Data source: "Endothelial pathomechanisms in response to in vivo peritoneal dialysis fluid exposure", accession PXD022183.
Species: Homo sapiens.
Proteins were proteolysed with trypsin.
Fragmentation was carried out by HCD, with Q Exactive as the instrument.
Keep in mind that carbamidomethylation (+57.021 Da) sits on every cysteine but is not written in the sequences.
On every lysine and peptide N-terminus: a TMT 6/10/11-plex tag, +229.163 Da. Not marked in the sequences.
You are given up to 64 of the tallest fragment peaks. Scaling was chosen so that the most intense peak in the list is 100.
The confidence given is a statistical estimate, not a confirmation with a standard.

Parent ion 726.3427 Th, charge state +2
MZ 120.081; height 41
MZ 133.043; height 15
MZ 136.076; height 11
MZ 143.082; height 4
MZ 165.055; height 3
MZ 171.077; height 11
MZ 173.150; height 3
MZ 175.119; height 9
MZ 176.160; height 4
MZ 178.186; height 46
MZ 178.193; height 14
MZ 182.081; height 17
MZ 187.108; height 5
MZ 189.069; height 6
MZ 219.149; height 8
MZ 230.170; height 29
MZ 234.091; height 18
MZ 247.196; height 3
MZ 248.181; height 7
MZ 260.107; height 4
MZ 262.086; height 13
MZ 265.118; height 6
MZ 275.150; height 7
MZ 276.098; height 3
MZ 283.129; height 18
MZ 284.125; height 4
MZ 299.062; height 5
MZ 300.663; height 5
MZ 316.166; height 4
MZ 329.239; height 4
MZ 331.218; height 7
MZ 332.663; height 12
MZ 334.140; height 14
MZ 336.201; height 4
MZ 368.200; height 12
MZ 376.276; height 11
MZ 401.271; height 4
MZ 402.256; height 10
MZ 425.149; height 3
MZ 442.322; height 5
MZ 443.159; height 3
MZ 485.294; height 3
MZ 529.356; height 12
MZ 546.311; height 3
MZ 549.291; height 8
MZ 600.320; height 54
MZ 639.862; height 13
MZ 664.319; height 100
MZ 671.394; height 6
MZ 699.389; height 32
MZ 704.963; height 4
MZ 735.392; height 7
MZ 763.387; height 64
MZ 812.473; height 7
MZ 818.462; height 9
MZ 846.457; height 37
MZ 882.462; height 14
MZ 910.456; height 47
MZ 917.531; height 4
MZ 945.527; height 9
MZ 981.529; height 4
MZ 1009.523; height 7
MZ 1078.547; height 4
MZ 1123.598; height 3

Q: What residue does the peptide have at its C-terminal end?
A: Tyrosine (Y).

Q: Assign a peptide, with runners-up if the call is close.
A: {"TAM[+15.9949]DVFVCTY": "99%"}

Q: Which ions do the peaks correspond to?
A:
664.319  b4
763.387  b5
600.320  b4-CH4SO
910.456  b6
120.081  imm F
846.457  b6-CH4SO
699.389  b5-CH4SO
230.170  intact tag
283.129  y2
182.081  y1
133.043  imm C(cam)
882.462  a6
136.076  imm Y
402.256  b2
945.527  b7-CH4SO
549.291  b3
331.218  b1
1009.523  b7
735.392  a5
265.118  y2-H2O
981.529  a7
425.149  y3-H2O
443.159  y3
485.294  b3-CH4SO

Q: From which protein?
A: Vitamin D-binding protein (GC, P02774), residues 304 to 313.